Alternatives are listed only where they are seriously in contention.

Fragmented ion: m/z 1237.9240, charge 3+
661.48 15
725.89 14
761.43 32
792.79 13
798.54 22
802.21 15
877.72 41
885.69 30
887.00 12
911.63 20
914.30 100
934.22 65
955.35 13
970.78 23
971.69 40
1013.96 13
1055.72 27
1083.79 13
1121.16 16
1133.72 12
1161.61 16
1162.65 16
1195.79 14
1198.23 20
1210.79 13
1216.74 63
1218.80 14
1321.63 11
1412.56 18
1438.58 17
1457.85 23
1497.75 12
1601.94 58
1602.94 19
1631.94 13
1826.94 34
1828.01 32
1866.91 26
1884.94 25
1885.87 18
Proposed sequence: (tmtpro)-NSMHVDM(ox)ADEAYSIGPAPSQQSYLSMEK(tmtpro) with an M+1 precursor (30%); or (tmtpro)-NSM(ox)HVDMADEAYSIGPAPSQQSYLSMEK(tmtpro) with an M+1 precursor (30%); or (tmtpro)-NSMHVDM(ox)ADEAYSIGPAPSQQ(deam)SYLSMEK(tmtpro) (15%); or (tmtpro)-NSMHVDM(ox)ADEAYSIGPAPSQ(deam)QSYLSMEK(tmtpro) (10%)
Neutral mass: 3710.750 Da (M+1 peak)
Interpreted peaks, assuming the first:
661.48 15 b9++
725.89 14 b10++
761.43 32 b11++
792.79 13 unknown
798.54 22 y4
802.21 15 unknown
877.72 41 unknown
885.69 30 y13++
887.00 12 unknown
911.63 20 y5
914.30 100 y14++
934.22 65 b14-H2O++
955.35 13 unknown
970.78 23 y15++
971.69 40 b15++
1013.96 13 y16++
1055.72 27 b17++
1083.79 13 unknown
1121.16 16 unknown
1133.72 12 unknown
1161.61 16 y7
1162.65 16 unknown
1195.79 14 y19++
1198.23 20 unknown
1210.79 13 unknown
1216.74 63 unknown
1218.80 14 unknown
1321.63 11 b9
1412.56 18 unknown
1438.58 17 unknown
1457.85 23 unknown
1497.75 12 unknown
1601.94 58 y11
1602.94 19 y11 isotope
1631.94 13 unknown
1826.94 34 y14
1828.01 32 y14 isotope
1866.91 26 b14-H2O
1884.94 25 b14
1885.87 18 b14 isotope

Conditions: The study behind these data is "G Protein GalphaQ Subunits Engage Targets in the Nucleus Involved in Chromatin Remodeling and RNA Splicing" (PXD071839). This one is from Homo sapiens. Sample details: strain: HEK293A; material: cells; extract: streptavidin pulldown of biotinylated proteins; multiplexed conditions: Galphaq(Q209L)-TurboID, Galphaq(wild type)-TurboID, TurboID-CaaX control. The protein sample was treated with trypsin for digestion. Data were collected with CID fragmentation on Orbitrap Fusion. Fragments were measured at unit resolution, so match them within 0.5 m/z.